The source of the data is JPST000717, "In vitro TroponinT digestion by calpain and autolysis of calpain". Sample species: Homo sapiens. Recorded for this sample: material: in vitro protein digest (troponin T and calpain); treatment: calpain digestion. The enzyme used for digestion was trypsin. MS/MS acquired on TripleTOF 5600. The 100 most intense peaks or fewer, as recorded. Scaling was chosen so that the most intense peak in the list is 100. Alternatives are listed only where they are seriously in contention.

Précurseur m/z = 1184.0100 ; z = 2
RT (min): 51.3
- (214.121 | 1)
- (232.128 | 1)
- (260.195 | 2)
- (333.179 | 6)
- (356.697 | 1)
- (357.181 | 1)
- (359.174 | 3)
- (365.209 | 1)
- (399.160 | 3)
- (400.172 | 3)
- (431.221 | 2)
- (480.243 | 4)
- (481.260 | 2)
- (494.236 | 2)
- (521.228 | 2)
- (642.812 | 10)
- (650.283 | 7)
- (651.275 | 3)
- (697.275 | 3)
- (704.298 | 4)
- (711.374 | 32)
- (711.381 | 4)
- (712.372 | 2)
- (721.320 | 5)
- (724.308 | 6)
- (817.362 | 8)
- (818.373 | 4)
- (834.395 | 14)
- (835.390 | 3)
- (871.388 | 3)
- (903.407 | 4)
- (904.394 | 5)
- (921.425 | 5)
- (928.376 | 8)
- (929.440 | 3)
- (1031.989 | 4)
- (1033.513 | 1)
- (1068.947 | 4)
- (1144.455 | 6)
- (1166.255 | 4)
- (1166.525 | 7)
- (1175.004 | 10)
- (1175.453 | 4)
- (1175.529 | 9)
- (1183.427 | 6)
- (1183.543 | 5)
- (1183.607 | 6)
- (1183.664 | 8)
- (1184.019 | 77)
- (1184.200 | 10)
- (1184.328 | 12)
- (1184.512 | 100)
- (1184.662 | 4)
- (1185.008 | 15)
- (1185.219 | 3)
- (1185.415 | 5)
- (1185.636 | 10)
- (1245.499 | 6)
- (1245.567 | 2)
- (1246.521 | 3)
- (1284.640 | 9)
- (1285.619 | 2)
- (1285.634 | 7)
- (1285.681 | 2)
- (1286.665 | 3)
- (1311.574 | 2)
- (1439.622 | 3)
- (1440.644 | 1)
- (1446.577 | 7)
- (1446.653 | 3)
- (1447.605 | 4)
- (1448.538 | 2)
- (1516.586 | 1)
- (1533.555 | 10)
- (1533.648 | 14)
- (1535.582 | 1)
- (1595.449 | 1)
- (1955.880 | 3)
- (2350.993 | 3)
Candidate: VNGSYEALSGGSTSEGFEDFTGGV
How sure: firm
Modifications: none | Share of listed intensity explained: 56% | Bonds covered: 14 of 23 | Taxon: Homo sapiens | Observed mass: 2366.005 Da | Specificity: one end was not made by the enzyme
Explained peaks:
m/z 1184.512: precursor++ M+1
m/z 1184.019: precursor++
m/z 1185.008: precursor++ M+2
m/z 834.395: b8
m/z 1533.648: y16
m/z 1175.004: precursor-H2O++
m/z 817.362: b8-NH3
m/z 1446.577: y15
m/z 650.283: b6
m/z 1245.499: y12
m/z 333.179: y4
m/z 1144.455: y11
m/z 724.308: y7
m/z 721.320: b7
m/z 904.394: b9-NH3
m/z 921.425: b9
m/z 480.243: y5
m/z 704.298: b7-NH3
m/z 903.407: b9-H2O
m/z 818.373: b8-NH3 M+1
m/z 1439.622: b15
m/z 871.388: y8
m/z 521.228: b5
m/z 214.121: b2
m/z 232.128: y3